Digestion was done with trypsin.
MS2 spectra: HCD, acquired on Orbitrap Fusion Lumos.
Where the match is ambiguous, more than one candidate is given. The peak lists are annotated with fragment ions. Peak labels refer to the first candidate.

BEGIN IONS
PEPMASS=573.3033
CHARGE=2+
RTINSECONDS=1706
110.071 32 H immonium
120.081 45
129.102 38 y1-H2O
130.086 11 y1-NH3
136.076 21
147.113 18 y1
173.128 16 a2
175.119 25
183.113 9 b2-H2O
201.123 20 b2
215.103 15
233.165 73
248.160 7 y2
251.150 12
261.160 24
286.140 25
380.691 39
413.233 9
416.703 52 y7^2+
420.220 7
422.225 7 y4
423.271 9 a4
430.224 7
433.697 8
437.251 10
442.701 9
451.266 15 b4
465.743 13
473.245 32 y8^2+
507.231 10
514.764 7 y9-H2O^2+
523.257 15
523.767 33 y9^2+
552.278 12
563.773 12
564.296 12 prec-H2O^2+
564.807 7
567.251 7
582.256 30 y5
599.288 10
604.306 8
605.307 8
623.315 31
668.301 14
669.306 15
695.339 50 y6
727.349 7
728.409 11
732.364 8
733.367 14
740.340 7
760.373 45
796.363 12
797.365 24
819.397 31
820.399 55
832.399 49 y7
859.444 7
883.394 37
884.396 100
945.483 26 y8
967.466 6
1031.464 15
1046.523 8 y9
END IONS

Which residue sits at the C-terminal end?
K = lysine.

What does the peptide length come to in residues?
Its length is 10 residues.

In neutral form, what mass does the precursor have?
Neutral mass = 2 × (m/z − 1.00728) = 1144.592 Da.

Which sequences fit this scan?
1) VTLHIC(cam)SSTK: secure
Probable second peptide in the scan: LFSGATM(ox)ASSR, charge 2, m/z 572.28; its peaks: y1 175.12; b2 261.16; y4 420.22; y5 567.25; y6 668.30; y8 796.36; y9 883.39